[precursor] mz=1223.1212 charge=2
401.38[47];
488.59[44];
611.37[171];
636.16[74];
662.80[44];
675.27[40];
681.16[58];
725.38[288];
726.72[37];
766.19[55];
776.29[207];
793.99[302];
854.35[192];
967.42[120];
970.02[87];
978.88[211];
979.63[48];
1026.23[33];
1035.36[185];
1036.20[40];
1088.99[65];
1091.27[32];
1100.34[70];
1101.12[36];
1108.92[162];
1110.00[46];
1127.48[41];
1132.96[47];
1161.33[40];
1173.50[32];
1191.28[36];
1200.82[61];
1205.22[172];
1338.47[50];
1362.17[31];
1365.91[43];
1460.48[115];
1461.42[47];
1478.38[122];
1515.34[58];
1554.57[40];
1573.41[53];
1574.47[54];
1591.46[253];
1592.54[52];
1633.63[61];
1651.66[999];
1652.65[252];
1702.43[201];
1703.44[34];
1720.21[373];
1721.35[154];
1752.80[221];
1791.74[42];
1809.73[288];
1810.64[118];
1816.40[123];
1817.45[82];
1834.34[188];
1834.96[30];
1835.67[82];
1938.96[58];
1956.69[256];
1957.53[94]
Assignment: DLFIFGTPSEEELLENPLPER (99%)
Mods: none
Cleavages seen: 12 of 20
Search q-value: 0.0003
Protein match: DNA gyrase subunit B (gyrB, B2URM5)
Location: 684-704
Organism: Akkermansia muciniphila
Neutral mass: 2444.228 Da
Peak assignments: y5 at 611.37; b5 at 636.16; b6-H2O at 675.27; y6 at 725.38; a7 at 766.19; b7-H2O at 776.29; b7 at 793.99; y7 at 854.35; y8 at 967.42; y17-H2O++ at 970.02; y17++ at 978.88; y18++ at 1035.36; y19++ at 1108.92; y11 at 1338.47; b13-H2O at 1460.48; b13-H2O 13C at 1461.42; b13 at 1478.38; y13 at 1554.57; b14 at 1591.46; b14 13C at 1592.54; y14-H2O at 1633.63; y14 at 1651.66; y14 13C at 1652.65; y15 at 1752.80; y16-H2O at 1791.74; y16 at 1809.73; y16 13C at 1810.64; b16 at 1834.96; y17-H2O at 1938.96; y17 at 1956.69; y17 13C at 1957.53

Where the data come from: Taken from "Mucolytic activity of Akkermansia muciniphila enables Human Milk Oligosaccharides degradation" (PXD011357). The specimen is from Akkermansia muciniphila ATCC BAA-835. Conditions of this sample: strain: Muc T (ATCC BAA-835); material: cells; genotype: wild type; medium: basal medium with 0.5% purified mucin; time: 15 h. Enzyme: trypsin. Instrument: LTQ Orbitrap, CID. Fragment tolerance: 0.5 m/z.